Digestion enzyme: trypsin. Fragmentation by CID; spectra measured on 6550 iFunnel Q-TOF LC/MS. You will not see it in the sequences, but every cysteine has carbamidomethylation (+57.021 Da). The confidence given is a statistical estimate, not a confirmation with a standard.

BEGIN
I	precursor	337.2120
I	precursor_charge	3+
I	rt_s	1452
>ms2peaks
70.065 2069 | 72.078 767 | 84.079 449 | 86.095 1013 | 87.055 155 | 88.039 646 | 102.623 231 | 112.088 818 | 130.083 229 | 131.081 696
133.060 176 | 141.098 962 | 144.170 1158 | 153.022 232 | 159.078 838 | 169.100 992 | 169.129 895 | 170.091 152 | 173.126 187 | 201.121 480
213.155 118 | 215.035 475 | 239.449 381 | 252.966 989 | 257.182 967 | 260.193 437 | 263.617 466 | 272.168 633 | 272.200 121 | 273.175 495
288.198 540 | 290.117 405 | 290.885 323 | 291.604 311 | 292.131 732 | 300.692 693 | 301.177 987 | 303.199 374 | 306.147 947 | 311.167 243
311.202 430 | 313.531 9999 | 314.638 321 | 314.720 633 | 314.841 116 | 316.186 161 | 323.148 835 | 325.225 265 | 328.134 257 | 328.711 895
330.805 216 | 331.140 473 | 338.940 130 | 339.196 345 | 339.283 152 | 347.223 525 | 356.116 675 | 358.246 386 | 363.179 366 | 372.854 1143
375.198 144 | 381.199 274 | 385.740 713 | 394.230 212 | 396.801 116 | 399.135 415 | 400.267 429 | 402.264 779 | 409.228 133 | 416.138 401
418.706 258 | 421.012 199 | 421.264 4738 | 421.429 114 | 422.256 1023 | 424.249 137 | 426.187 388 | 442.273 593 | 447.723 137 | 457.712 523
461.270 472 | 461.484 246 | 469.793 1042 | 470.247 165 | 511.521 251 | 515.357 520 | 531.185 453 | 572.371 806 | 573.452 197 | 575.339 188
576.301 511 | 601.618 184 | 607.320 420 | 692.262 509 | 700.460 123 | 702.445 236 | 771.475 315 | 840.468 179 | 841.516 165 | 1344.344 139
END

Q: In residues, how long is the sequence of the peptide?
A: Length: 10 residues.

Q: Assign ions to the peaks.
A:
272.168,y2 +PR
400.267,y3 +K
257.182,y4++ +I
300.692,y5++ +S
841.516,y8 +AAV
421.264,y8++
469.793,y9++ +P
313.531,y9+++
169.100,b2 +AP
311.167,b4 +AA
70.065,imm(P)
72.078,imm(V)
86.095,imm(L/I)
112.088,imm(R-NH3)

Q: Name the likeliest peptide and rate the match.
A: APAAVSIKPR
Confidence: confident